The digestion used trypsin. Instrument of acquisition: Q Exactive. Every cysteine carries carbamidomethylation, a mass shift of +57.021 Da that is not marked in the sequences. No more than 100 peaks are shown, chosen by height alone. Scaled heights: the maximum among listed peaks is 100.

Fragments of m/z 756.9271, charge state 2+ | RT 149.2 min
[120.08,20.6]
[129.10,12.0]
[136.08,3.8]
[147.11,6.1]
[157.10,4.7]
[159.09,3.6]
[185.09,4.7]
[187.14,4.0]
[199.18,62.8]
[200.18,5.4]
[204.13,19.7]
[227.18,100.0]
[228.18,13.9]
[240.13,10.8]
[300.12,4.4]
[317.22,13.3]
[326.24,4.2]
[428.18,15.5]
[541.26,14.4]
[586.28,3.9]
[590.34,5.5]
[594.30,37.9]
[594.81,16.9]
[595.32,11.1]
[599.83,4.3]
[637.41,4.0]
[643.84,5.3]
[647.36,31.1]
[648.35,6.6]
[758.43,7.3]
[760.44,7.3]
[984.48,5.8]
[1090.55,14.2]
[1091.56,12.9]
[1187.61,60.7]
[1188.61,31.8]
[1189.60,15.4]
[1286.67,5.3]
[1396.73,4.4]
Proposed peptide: LLVPSDQIGCIIGK - almost certain
Molecular formula: C67H117N17O20S | Calculated monoisotopic mass: 1511.8382 Da | Error: +1.0 ppm | Explained intensity: 84% | Cleavages seen: 9 of 13 | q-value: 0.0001 | Precursor neutral mass: 1511.840 Da | Order not shown by the fragments: S5-Q7, C10-I11
Fragment ions:
b(2)+	227.18
a(2)+	199.18
y(11)+	1187.61
y(11)++	594.30
y(11)+ M+1	1188.61
y(6)+	647.36
y(2)+	204.13
y(11)++ M+1	594.81
internal PSDQ	428.18
internal PSDQI	541.26
y(10)+	1090.55
b(2)+ M+1	228.18
y(3)+	317.22
y(10)+ M+1	1091.56
y(1)-H2O+	129.10
y(7)+	760.44
y(6)+ M+1	648.35
y(1)+	147.11
y(5)+	590.34
a(2)+ M+1	200.18
y(12)++	643.84
y(12)+	1286.67
internal PS-CO	157.10
internal PS	185.09
internal PSD	300.12
b(3)+	326.24